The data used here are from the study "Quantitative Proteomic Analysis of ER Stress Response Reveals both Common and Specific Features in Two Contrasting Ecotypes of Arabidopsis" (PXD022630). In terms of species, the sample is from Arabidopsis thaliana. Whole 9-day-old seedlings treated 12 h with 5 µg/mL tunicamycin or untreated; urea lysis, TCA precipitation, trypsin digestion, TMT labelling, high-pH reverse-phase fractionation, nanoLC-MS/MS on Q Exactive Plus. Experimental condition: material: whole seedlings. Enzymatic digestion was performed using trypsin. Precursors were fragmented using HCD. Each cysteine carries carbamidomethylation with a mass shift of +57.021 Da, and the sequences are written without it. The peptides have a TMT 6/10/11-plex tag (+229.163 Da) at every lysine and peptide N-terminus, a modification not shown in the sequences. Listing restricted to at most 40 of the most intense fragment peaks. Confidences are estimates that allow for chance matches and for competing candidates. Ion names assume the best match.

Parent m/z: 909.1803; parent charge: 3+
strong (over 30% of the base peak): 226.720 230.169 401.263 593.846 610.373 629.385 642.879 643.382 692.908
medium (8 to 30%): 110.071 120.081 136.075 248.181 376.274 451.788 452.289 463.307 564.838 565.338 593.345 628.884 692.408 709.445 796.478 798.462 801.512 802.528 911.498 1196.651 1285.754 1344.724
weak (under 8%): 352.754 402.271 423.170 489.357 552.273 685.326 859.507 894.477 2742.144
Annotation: 376.274 -> y1 +K, 463.307 -> y2 +S, 610.373 -> y3 +F, 709.445 -> y4 +V, 796.478 -> y5 +S, 911.498 -> y6 +D, 801.512 -> b3 +VKD, 401.263 -> b3^2+, 451.788 -> b4^2+ +T, 564.838 -> b6^2+ +PE, 593.345 -> b7^2+ +G, 642.879 -> b8^2+ +V, 692.408 -> b9^2+ +V, 894.477 -> y6-NH3, 120.081 -> imm F, 230.169 -> tag ion, 565.338 -> b6^2+ isotope, 643.382 -> b8^2+ isotope, 692.908 -> b9^2+ isotope, 802.528 -> b3 isotope
Top candidate: VKDTPEGVVFGNLDSVFSK
How sure: 0.99
Alternatives: none in contention
Mods: only the fixed ones
Chemical formula: C116[13C]12H204N25[15N]3O36
Calculated monoisotopic mass: 2724.5307 Da
Intensity explained: 60%
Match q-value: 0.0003
Precursor neutral mass: 2724.519 Da
Residues the ladder does not order: V1-D3, P5-E6, F10-L13